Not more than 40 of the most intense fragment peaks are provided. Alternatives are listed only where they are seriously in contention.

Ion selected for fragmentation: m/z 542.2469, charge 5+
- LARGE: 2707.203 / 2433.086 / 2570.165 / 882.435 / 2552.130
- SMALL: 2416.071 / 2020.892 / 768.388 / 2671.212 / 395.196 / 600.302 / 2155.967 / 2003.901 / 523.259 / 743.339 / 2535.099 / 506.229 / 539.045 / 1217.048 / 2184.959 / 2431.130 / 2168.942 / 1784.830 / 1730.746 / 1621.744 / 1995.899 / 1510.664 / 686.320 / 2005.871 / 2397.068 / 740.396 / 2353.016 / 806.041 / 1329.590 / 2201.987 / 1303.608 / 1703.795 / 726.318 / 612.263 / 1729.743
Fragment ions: 395.20 is y3; 523.26 is y4; 686.32 is y5; 743.34 is y6; 2433.09 is y18; 1217.05 is y18++; 2570.17 is y19; 2184.96 is b16; 506.23 is y4-NH3; 726.32 is y6-NH3; 2416.07 is y18-NH3; 2552.13 is y19-H2O; 2003.90 is b15-H2O; 2353.02 is b18-NH3; 2707.20 is parent; 612.26 is int(PQDRD)
Proposed peptides:
  HHPQDRDRYYRNYYGYQGYR (90%)
Molecular formula: C121H163N39O34
Theoretical neutral mass: 2706.2225 Da
Precursor error: -9.0 ppm
Protein: Heterogeneous nuclear ribonucleoprotein U-like protein 2 (HNRNPUL2, Q1KMD3)
Taxon: Homo sapiens
Stretches of unproven order: P3-Y14, G18-R20

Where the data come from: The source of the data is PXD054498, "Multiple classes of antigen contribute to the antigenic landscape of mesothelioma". Sample origin: Homo sapiens. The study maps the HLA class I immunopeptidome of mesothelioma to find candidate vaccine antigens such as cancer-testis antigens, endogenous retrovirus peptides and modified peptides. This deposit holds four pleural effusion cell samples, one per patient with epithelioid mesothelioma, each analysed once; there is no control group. Experimental condition: material: pleural effusion cells; clinical group: epithelioid malignant pleural mesothelioma; extract: HLA class I peptides (W6/32 immunoprecipitation). The peptides went into the measurement without being digested by a protease. MS/MS acquired on Bruker Daltonics timsTOF series.